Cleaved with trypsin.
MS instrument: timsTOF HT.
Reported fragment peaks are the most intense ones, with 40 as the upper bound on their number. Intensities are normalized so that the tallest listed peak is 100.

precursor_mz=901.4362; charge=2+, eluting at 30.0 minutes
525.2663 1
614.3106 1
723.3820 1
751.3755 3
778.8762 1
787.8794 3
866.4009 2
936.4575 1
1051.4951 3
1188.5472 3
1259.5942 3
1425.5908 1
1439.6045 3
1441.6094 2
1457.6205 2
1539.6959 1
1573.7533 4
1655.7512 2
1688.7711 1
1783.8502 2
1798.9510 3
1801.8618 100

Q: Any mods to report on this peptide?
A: Yes, modified as follows: deamidation on N8, carbamidomethylation on C10 and carbamidomethylation on C11.

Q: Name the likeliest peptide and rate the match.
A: IDQSVAHN[Deamidated]GC[Carbamidomethyl]C[Carbamidomethyl]LTVVK 0.99

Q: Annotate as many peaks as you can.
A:
| m/z | ion |
|---|---|
| 936.4575 | y8 |
| 1051.4951 | y9 |
| 1188.5472 | y10 |
| 1259.5942 | y11 |
| 1573.7533 | y14 |
| 1688.7711 | y15 |
| 614.3106 | b6 |
| 751.3755 | b7 |
| 866.4009 | b8 |
| 1457.6205 | b13 |
| 1655.7512 | b15 |
| 778.8762 | y14-NH3²⁺ |
| 525.2663 | b5-H2O |
| 1439.6045 | b13-H2O |
| 723.3820 | a7 |
| 1801.8618 | precursor |